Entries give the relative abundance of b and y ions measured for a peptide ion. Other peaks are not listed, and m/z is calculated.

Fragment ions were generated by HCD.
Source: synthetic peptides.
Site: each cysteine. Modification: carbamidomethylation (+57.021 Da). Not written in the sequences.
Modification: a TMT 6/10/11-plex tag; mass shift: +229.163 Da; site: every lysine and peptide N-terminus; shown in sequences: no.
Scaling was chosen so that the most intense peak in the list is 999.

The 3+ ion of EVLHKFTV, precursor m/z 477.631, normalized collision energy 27
-----
110.071 ... 346 <imm(H)>
219.134 ... 115 <y(2)>
354.716 ... 768 <b(4)++>
359.213 ... 38 <b(1)>
366.202 ... 115 <y(3)>
430.763 ... 231 <y(5)++>
458.281 ... 231 <b(2)>
533.345 ... 999 <b(5)++>
571.365 ... 691 <b(3)>
606.879 ... 192 <b(6)++>
723.460 ... 346 <y(4)>
860.519 ... 38 <y(5)>
-----

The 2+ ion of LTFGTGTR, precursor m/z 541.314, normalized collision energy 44
-----
175.119 ... 999 <y(1)>
276.167 ... 70 <y(2)>
333.188 ... 120 <y(3)>
343.254 ... 579 <b(1)>
434.236 ... 60 <y(4)>
444.302 ... 480 <b(2)>
491.257 ... 140 <y(5)>
591.370 ... 180 <b(3)>
638.326 ... 130 <y(6)>
648.392 ... 270 <b(4)>
739.373 ... 240 <y(7)>
749.440 ... 110 <b(5)>
806.461 ... 120 <b(6)>
-----

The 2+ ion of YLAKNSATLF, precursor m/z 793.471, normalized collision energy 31
-----
166.086 ... 50 <y(1)>
279.170 ... 30 <y(2)>
393.234 ... 110 <b(1)>
506.318 ... 110 <b(2)>
524.831 ... 130 <b(5)++>
568.347 ... 260 <b(6)++>
577.355 ... 50 <b(3)>
603.866 ... 490 <b(7)++>
654.390 ... 999 <b(8)++>
710.932 ... 549 <b(9)++>
934.613 ... 30 <b(4)>
1009.588 ... 50 <y(7)>
1048.656 ... 50 <b(5)>
1080.625 ... 80 <y(8)>
1135.688 ... 50 <b(6)>
1193.709 ... 90 <y(9)>
1206.725 ... 50 <b(7)>
1307.772 ... 30 <b(8)>
-----

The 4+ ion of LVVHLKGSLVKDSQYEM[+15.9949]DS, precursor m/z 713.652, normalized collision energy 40
-----
106.050 ... 210 <y(1)>
221.077 ... 340 <y(2)>
339.729 ... 320 <b(4)++>
343.254 ... 599 <b(1)>
368.112 ... 210 <y(3)>
383.602 ... 140 <b(6)+++>
396.271 ... 40 <b(5)++>
402.609 ... 40 <b(7)+++>
431.620 ... 180 <b(8)+++>
442.323 ... 689 <b(2)>
469.315 ... 70 <b(9)+++>
502.337 ... 70 <b(10)+++>
541.391 ... 899 <b(3)>
574.900 ... 240 <b(6)++>
603.410 ... 80 <b(7)++>
621.423 ... 280 <b(11)+++>
646.926 ... 160 <b(8)++>
659.766 ... 999 <b(12)+++>
678.450 ... 350 <b(4)>
688.776 ... 450 <b(13)+++>
703.468 ... 180 <b(9)++>
731.463 ... 739 <b(14)+++>
753.003 ... 100 <b(10)++>
785.817 ... 250 <b(15)+++>
791.534 ... 120 <b(5)>
828.831 ... 280 <b(16)+++>
-----

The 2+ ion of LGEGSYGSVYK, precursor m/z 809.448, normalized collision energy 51
-----
343.254 ... 999 <b(1)>
376.276 ... 589 <y(1)>
400.276 ... 689 <b(2)>
529.318 ... 669 <b(3)>
539.339 ... 310 <y(2)>
586.340 ... 500 <b(4)>
638.407 ... 60 <y(3)>
673.372 ... 470 <b(5)>
782.461 ... 70 <y(5)>
836.435 ... 180 <b(6)>
893.457 ... 220 <b(7)>
980.489 ... 90 <b(8)>
-----

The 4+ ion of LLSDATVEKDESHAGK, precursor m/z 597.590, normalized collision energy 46
-----
321.200 ... 110 <y(4)++>
343.254 ... 450 <b(1)>
364.716 ... 10 <y(5)++>
376.276 ... 220 <y(1)>
433.297 ... 809 <y(2)>
456.338 ... 240 <b(2)>
504.334 ... 999 <y(3)>
543.370 ... 140 <b(3)>
641.393 ... 110 <y(4)>
658.397 ... 969 <b(4)>
665.380 ... 20 <y(8)++>
671.362 ... 20 <b(15)+++>
708.429 ... 30 <b(9)++>
728.425 ... 70 <y(5)>
729.434 ... 360 <b(5)>
729.901 ... 40 <y(9)++>
765.943 ... 190 <b(10)++>
779.435 ... 30 <y(10)++>
829.959 ... 20 <y(11)++>
830.482 ... 320 <b(6)>
857.468 ... 40 <y(6)>
865.478 ... 40 <y(12)++>
873.980 ... 30 <b(12)++>
929.551 ... 50 <b(7)>
972.495 ... 40 <y(7)>
1058.593 ... 50 <b(8)>
-----

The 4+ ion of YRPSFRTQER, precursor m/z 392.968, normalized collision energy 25
-----
175.119 ... 250 <y(1)>
275.171 ... 500 <b(2)++>
462.238 ... 250 <y(7)++>
465.584 ... 250 <b(9)+++>
510.765 ... 999 <y(8)++>
-----

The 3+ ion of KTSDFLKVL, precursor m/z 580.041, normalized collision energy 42
-----
231.170 ... 50 <y(2)>
294.218 ... 70 <b(1)++>
344.742 ... 40 <b(2)++>
388.258 ... 40 <b(3)++>
445.771 ... 999 <b(4)++>
519.305 ... 270 <b(5)++>
575.847 ... 190 <b(6)++>
576.347 ... 90 <y(8)++>
587.428 ... 50 <b(1)>
588.428 ... 170 <y(3)>
701.512 ... 60 <y(4)>
754.476 ... 20 <b(7)++>
848.581 ... 130 <y(5)>
890.535 ... 130 <b(4)>
963.608 ... 20 <y(6)>
1037.603 ... 60 <b(5)>
1050.640 ... 20 <y(7)>
1150.687 ... 60 <b(6)>
1151.687 ... 80 <y(8)>
-----

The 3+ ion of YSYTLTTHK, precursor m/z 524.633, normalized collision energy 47
-----
257.171 ... 330 <y(2)++>
307.695 ... 30 <y(3)++>
358.219 ... 30 <y(4)++>
376.276 ... 999 <y(1)>
393.234 ... 260 <b(1)>
480.266 ... 539 <b(2)>
513.335 ... 290 <y(2)>
614.382 ... 110 <y(3)>
643.329 ... 380 <b(3)>
715.430 ... 60 <y(4)>
744.377 ... 300 <b(4)>
857.461 ... 40 <b(5)>
958.508 ... 10 <b(6)>
-----

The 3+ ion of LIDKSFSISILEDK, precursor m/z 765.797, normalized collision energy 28
-----
343.254 ... 210 <b(1)>
367.218 ... 40 <y(4)++>
376.276 ... 999 <y(1)>
423.760 ... 10 <y(5)++>
456.338 ... 100 <b(2)>
464.815 ... 160 <b(4)++>
491.303 ... 440 <y(2)>
508.331 ... 170 <b(5)++>
523.818 ... 10 <y(7)++>
571.365 ... 519 <b(3)>
581.865 ... 440 <b(6)++>
620.345 ... 579 <y(3)>
625.381 ... 549 <b(7)++>
681.924 ... 799 <b(8)++>
725.440 ... 719 <b(9)++>
733.429 ... 500 <y(4)>
781.982 ... 500 <b(10)++>
838.524 ... 360 <b(11)++>
846.513 ... 110 <y(5)>
863.014 ... 340 <y(11)++>
903.045 ... 170 <b(12)++>
920.527 ... 50 <y(12)++>
933.545 ... 180 <y(6)>
960.558 ... 340 <b(13)++>
977.069 ... 100 <y(13)++>
1046.630 ... 30 <y(7)>
-----

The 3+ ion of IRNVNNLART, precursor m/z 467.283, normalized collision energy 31
-----
120.066 ... 120 <y(1)>
250.181 ... 200 <b(2)++>
276.167 ... 50 <y(2)>
307.203 ... 130 <b(3)++>
343.254 ... 150 <b(1)>
347.204 ... 300 <y(3)>
413.758 ... 180 <b(5)++>
460.288 ... 330 <y(4)>
470.780 ... 999 <b(6)++>
527.322 ... 549 <b(7)++>
562.841 ... 739 <b(8)++>
574.331 ... 420 <y(5)>
688.374 ... 440 <y(6)>
787.442 ... 180 <y(7)>
901.485 ... 130 <y(8)>
940.553 ... 80 <b(6)>
-----

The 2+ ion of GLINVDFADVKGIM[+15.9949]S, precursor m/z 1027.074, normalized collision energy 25
-----
253.085 ... 80 <y(2)>
287.192 ... 50 <b(1)>
400.276 ... 330 <b(2)>
513.360 ... 529 <b(3)>
627.403 ... 230 <b(4)>
726.471 ... 380 <b(5)>
780.449 ... 210 <y(5)>
815.982 ... 779 <b(11)++>
841.498 ... 999 <b(6)>
844.493 ... 190 <b(12)++>
879.517 ... 739 <y(6)>
901.035 ... 959 <b(13)++>
974.553 ... 779 <b(14)++>
988.567 ... 200 <b(7)>
1059.604 ... 120 <b(8)>
1065.581 ... 130 <y(8)>
1174.631 ... 689 <b(9)>
1212.650 ... 539 <y(9)>
1273.699 ... 140 <b(10)>
1327.677 ... 160 <y(10)>
-----